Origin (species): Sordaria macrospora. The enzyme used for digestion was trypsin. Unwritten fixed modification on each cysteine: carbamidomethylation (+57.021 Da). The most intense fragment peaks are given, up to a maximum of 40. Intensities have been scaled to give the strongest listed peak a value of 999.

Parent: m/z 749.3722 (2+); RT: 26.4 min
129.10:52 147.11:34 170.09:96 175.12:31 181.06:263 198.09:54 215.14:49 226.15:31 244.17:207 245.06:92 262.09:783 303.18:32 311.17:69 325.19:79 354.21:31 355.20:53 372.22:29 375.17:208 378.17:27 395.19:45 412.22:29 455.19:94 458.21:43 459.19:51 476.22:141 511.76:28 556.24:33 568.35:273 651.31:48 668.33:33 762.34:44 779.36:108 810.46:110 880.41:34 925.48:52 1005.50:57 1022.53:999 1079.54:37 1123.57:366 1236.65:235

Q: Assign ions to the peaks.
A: y1-H2O = 129.10; y1 = 147.11; b2-CH4SO = 198.09; internal IT = 215.14; y2-H2O = 226.15; y2 = 244.17; b2-NH3 = 245.06; b2 = 262.09; b3-CH4SO = 311.17; internal QPV = 325.19; y3-H2O = 354.21; y3-NH3 = 355.20; y3 = 372.22; b3 = 375.17; b4-CH4SO = 412.22; internal PDNQ = 455.19; b4-H2O = 458.21; b4-NH3 = 459.19; b4 = 476.22; y9++ = 511.76; y5 = 568.35; internal PDNQPV = 651.31; y8 = 925.48; y9-NH3 = 1005.50; y9 = 1022.53; y10 = 1123.57; y11 = 1236.65

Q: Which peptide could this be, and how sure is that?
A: NM[+15.9949]ITPDNQPVQPK
ID confidence: almost certain

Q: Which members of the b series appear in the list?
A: b2, b3 and b4.